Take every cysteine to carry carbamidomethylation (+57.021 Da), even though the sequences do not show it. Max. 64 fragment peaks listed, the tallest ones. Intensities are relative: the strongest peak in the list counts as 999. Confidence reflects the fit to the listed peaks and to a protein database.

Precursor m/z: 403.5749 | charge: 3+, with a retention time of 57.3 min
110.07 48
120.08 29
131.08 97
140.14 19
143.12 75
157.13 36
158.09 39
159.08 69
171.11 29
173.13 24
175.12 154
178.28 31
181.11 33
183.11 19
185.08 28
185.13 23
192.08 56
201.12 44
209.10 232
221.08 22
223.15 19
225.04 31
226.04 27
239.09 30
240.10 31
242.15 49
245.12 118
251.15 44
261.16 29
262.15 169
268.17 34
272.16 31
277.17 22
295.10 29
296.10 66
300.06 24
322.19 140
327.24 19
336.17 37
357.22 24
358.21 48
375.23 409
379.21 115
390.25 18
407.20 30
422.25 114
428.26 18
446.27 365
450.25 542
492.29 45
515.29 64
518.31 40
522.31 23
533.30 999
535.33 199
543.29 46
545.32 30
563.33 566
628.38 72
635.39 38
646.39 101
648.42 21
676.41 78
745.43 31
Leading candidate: AHLGALLSALSR
Match confidence: 99%
Modifications: none | Intensity explained: 88% | Bond coverage: 10 of 11 | Residues whose order the peaks leave open: A1-H2
Assigned peaks:
* 175.12 = y1
* 262.15 = y2
* 375.23 = y3
* 446.27 = y4
* 533.30 = y5
* 646.39 = y6
* 209.10 = b2
* 322.19 = b3
* 379.21 = b4
* 450.25 = b5
* 563.33 = b6
* 676.41 = b7
* 158.09 = y1-NH3
* 245.12 = y2-NH3
* 357.22 = y3-H2O
* 358.21 = y3-NH3
* 428.26 = y4-H2O
* 515.29 = y5-H2O
* 628.38 = y6-H2O
* 492.29 = y10-NH3++
* 545.32 = b6-H2O
* 745.43 = b8-H2O
* 181.11 = a2
* 422.25 = a5
* 535.33 = a6
* 648.42 = a7
* 131.08 = internal SA-CO
* 143.12 = internal LG-CO
* 157.13 = internal AL-CO
* 159.08 = internal SA
* 171.11 = internal LG
* 173.13 = internal LS-CO
* 183.11 = internal LS-H2O
* 185.13 = internal AL
* 201.12 = internal LS
* 223.15 = internal HL-CO
* 242.15 = internal LGA
* 251.15 = internal HL
* 272.16 = internal LSA
* 110.07 = immonium H

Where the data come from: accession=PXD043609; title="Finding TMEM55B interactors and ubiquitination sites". In terms of species, the sample is from Homo sapiens. Conditions of this sample: strain: U2OS; material: cells; genotype: overexpression of TMEM55B-GFP; extract: GFP immunoprecipitation, gel bands. Proteolysis: trypsin. Instrument: Orbitrap Fusion Lumos (fragmentation by HCD).